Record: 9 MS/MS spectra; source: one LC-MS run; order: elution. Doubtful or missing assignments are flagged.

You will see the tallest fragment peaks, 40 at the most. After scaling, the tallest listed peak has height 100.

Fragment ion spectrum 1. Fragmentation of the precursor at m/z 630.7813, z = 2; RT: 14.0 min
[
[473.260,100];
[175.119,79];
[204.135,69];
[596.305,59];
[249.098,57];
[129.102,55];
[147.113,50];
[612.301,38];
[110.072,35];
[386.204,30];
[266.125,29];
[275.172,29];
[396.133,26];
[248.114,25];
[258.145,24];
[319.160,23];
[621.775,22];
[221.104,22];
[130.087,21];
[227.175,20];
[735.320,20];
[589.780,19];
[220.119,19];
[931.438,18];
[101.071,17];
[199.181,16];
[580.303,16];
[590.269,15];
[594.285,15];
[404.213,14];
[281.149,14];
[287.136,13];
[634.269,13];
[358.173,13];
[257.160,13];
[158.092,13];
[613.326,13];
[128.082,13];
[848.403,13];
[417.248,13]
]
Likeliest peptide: QHM(+15.99)LTAEDDGK [near certain]
Ions assigned:
101.07 a1
110.07 Imm-H
129.10 y1-18
130.09 y1-17
147.11 y1
204.14 y2
248.11 b2-18
249.10 b2-17
266.13 b2
319.16 y3
396.13 b3-17
621.78 prec-18^2+
634.27 y6
735.32 y7
848.40 y8
931.44 y9-64

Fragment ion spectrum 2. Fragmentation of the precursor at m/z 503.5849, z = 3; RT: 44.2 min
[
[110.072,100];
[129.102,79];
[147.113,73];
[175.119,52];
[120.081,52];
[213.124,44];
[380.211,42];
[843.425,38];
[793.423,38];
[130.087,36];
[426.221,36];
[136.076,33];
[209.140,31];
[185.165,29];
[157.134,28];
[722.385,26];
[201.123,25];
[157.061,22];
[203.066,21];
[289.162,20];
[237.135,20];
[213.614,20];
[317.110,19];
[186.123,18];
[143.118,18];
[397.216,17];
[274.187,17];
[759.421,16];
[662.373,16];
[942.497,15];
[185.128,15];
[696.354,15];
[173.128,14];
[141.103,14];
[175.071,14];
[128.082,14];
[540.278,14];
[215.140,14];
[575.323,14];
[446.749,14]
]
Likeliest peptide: SDNIHVFGNVHNR [near certain]
Ions assigned:
110.07 Imm-H
120.08 Imm-F
175.07 a2
175.12 y1
203.07 b2
213.61 y3^2+
289.16 y2
317.11 b3
426.22 y3
540.28 y9^2+
696.35 y6
843.43 y7
942.50 y8

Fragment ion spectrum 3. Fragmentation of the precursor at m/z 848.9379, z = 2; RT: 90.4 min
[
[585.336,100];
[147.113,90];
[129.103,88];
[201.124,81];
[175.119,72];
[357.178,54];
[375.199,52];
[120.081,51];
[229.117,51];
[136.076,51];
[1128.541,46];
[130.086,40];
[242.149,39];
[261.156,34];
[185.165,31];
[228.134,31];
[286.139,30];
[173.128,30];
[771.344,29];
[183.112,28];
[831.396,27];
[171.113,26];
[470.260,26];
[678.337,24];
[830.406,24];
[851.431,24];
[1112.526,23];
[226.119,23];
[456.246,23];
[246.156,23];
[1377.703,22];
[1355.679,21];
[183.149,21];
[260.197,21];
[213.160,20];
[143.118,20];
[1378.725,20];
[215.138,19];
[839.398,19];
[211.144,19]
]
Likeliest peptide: LDIGAVYNHEPINNK [near certain]
Ions assigned:
129.10 y1-18
130.09 y1-17
136.08 Imm-Y
143.12 internal IG-28
147.11 y1
171.11 internal IG
183.15 internal PI-28
201.12 a2
211.14 internal PI
228.13 internal IN
229.12 b2
242.15 internal IGA
261.16 y2
286.14 internal DIG
357.18 internal DIGA
375.20 y3
470.26 b5
585.34 y5
678.34 y12^2+
851.43 y7
1112.53 b10
1128.54 y9
1355.68 y12

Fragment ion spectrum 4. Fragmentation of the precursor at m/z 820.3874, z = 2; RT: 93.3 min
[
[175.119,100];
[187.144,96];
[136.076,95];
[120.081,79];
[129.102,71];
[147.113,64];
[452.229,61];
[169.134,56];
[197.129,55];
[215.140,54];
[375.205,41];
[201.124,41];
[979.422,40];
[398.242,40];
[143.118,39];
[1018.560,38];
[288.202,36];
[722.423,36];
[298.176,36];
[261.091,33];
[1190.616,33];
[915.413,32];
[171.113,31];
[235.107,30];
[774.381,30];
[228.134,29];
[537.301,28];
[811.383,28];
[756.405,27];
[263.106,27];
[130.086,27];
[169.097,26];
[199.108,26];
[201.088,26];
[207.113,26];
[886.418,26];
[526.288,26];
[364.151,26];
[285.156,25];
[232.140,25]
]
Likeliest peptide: YAEALIGEQDM(+15.99)DLR [very likely]
Ions assigned:
136.08 Imm-Y
175.12 y1
207.11 a2
235.11 b2
288.20 y2
364.15 b3
811.38 prec-18^2+
915.41 y8-64
979.42 y8

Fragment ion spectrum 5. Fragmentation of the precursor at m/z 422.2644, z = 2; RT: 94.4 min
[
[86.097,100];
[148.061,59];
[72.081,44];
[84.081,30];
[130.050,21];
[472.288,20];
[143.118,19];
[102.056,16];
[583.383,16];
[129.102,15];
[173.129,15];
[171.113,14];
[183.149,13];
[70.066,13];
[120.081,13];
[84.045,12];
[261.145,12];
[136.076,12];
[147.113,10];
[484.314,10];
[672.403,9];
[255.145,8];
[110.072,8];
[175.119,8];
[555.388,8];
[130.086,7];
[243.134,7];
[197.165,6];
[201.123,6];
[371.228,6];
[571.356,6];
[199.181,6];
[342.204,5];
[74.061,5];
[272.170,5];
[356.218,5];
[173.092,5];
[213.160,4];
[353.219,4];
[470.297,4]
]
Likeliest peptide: KLEIVIE [near certain]
Ions assigned:
72.08 Imm-V
84.05 Imm-E-18
84.08 Imm-K-17
86.10 Imm-L/I
102.06 Imm-E
130.05 y1-18
148.06 y1
213.16 internal IV
243.13 y2-18
261.15 y2
342.20 y3-18
353.22 b3-18
356.22 internal LEI
371.23 b3
484.31 b4
555.39 a5
583.38 b5

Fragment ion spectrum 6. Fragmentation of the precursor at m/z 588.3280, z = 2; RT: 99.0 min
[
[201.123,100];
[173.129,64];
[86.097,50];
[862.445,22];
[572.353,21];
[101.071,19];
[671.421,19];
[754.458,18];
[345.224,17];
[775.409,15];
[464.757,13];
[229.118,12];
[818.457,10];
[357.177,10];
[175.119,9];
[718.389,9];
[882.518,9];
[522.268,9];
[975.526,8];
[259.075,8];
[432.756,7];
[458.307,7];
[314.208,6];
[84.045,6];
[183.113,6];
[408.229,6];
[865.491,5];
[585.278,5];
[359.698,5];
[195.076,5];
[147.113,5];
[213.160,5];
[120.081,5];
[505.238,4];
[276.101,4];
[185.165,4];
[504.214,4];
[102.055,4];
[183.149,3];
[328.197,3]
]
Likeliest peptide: SLLSGPVNNFK [near certain]
Ions assigned:
86.10 Imm-L/I
120.08 Imm-F
147.11 y1
173.13 a2
183.11 b2-18
201.12 b2
314.21 b3
359.70 y6^2+
408.23 y3
505.24 y4-17
522.27 y4
718.39 y6
775.41 y7
862.45 y8
975.53 y9
Probably mixed in: DLQM(+15.99)VNIGLR/2 at m/z 587.82, with y1 175.12, b2 229.12, y3 345.22, b3 357.18, y4 458.31, b4 504.21, y5 572.35, y6 671.42, y7 818.46

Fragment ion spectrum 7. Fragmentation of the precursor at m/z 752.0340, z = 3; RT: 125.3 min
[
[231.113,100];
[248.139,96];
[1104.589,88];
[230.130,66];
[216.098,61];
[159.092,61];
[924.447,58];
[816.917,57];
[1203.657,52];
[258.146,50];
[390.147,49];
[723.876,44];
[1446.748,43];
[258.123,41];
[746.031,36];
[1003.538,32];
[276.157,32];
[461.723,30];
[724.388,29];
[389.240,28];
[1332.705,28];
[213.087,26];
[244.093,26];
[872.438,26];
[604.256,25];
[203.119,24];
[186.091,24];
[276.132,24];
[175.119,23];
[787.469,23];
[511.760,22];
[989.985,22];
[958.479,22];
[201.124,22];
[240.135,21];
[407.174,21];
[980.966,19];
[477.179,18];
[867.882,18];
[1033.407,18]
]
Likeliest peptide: QFMSQWNEVTTDRELLEK [near certain]
Ions assigned:
159.09 Imm-W
201.12 internal VT
216.10 internal SQ
244.09 internal NE
248.14 a2
258.12 b2-18
258.15 y2-18
276.13 b2
276.16 y2
389.24 y3
390.15 b3-17
407.17 b3
477.18 b4-17
604.26 b5-18
723.88 y12^2+
746.03 prec-18^3+
787.47 y6
816.92 y13^2+
867.88 b14-18^2+
872.44 y14-17^2+
980.97 b16-18^2+
989.99 b16^2+
1003.54 y8
1104.59 y9
1203.66 y10
1332.71 y11
1446.75 y12

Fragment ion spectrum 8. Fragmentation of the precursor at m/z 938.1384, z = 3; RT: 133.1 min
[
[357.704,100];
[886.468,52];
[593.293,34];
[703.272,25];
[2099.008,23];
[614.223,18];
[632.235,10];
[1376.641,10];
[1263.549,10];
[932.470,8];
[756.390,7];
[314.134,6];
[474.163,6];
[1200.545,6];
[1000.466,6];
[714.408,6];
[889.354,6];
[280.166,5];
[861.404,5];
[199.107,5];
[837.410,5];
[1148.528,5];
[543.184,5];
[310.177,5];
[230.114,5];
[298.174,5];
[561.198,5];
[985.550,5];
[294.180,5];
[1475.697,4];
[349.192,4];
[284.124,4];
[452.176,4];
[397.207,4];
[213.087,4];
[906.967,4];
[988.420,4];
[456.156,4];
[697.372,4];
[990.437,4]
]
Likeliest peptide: REEIIDEDAEVVELTELDPQASRR [toss-up]
Ions assigned:
349.19 y6-17^2+
357.70 y6^2+
697.37 y6-17
714.41 y6
756.39 b6
906.97 y16^2+
932.47 prec-17^3+
1000.47 b8
1200.55 b10
2099.01 b18

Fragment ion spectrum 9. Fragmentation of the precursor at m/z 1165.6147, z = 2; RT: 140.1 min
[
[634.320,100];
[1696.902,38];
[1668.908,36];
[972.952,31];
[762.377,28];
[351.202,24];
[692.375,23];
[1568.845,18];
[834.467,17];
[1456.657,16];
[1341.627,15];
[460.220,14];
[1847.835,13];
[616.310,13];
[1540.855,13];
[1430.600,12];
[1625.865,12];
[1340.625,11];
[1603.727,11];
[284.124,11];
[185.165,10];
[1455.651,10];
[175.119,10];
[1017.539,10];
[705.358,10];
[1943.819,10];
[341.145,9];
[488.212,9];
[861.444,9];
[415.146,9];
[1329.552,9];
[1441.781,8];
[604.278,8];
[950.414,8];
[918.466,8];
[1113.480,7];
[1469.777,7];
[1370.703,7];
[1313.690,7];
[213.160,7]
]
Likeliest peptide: GITFEDVRVPAANVVGAPGEGFK [very likely]
Ions assigned:
284.12 internal PGE
341.15 internal PGEG
351.20 y3
488.21 internal PGEGF
616.31 y6-18
634.32 y6
705.36 y7
834.47 y17^2+
861.44 y9
918.47 b8
1017.54 b9
1313.69 y14
1370.70 b13
1441.78 a14
1469.78 b14
1540.86 a15
1568.85 b15
1625.87 b16
1668.91 a17
1696.90 b17

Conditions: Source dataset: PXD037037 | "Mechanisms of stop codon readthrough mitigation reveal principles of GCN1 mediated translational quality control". The study covers Caenorhabditis elegans and Homo sapiens. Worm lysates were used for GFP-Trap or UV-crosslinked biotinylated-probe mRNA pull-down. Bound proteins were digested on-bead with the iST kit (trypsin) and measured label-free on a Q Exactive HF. Digestion enzyme: trypsin. For these measurements the instrument was Q Exactive HF and fragmentation was done by HCD.